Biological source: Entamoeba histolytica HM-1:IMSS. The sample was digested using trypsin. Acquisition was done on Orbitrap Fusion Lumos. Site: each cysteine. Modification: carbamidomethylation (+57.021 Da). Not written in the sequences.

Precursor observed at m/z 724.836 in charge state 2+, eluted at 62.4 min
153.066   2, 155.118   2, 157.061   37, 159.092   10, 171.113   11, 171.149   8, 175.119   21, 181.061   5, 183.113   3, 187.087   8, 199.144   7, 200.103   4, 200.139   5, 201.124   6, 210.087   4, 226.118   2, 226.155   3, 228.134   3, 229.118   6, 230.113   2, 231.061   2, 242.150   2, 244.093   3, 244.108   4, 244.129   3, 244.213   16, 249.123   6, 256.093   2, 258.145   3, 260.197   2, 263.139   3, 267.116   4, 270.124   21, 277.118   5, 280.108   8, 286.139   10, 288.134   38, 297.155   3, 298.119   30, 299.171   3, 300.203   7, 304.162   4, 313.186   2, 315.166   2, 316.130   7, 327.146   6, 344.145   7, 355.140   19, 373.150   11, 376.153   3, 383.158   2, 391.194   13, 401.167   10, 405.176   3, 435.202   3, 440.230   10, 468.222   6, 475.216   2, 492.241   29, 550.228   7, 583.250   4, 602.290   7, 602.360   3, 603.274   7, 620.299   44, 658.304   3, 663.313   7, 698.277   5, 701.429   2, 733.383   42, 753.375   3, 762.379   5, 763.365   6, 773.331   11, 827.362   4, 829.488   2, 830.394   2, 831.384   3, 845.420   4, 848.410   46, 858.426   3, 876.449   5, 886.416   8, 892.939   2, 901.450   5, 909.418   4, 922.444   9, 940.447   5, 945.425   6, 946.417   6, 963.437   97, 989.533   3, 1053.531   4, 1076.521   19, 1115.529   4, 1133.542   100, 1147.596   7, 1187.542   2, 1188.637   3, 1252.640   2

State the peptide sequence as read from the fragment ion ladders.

The neutral mass of the precursor (m/z 724.836, 2+) is 1447.657 Da.

y ladder (C-terminus first), start = water + proton (19.018):
y1 175.119: +156.101 = R
y2 304.162: +129.043 = E
y3 391.194: +87.032 = S
y4 492.241: +101.047 = T
y5 620.299: +128.058 = Q
y6 733.383: +113.084 = L/I
y7 848.410: +115.027 = D
y8 963.437: +115.027 = D
y9 1076.521: +113.084 = L/I
y10 1133.542: +57.021 = G
MH+ exceeds the last y ion by 315.12, corresponding to a gap that could be E + W

b ions in order from the N-terminus, measured from a proton (1.007):
b2 316.130: +315.123 = a gap that could be E + W
b3 373.150: +57.020 = G

These singly charged ions give only part of the sequence: {315.123}GLDDLQTSER. Read L as L or I.

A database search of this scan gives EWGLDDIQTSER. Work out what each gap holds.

EW weighs 315.122, for the gap of 315.123.
Calculated mass 1447.658 Da; observed 1447.657 Da.

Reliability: very strong, 99%
Peak labels:
175.12: y1 +R
304.16: y2 +E
391.19: y3 +S
492.24: y4 +T
620.30: y5 +Q
733.38: y6 +I
848.41: y7 +D
963.44: y8 +D
1076.52: y9 +L
1133.54: y10 +G
316.13: b2 +EW
373.15: b3 +G
475.22: y4-NH3
602.29: y5-H2O
603.27: y5-NH3
830.39: y7-H2O
831.38: y7-NH3
945.43: y8-H2O
946.42: y8-NH3
1115.53: y10-H2O
298.12: b2-H2O
355.14: b3-H2O
468.22: b4-H2O
583.25: b5-H2O
698.28: b6-H2O
288.13: a2
171.11: internal GL
201.12: internal LD-CO
229.12: internal LD
230.11: internal QT
231.06: internal DD
242.15: internal IQ
244.11: internal WG
286.14: internal GLD
344.15: internal LDD
401.17: internal GLDD
159.09: immonium W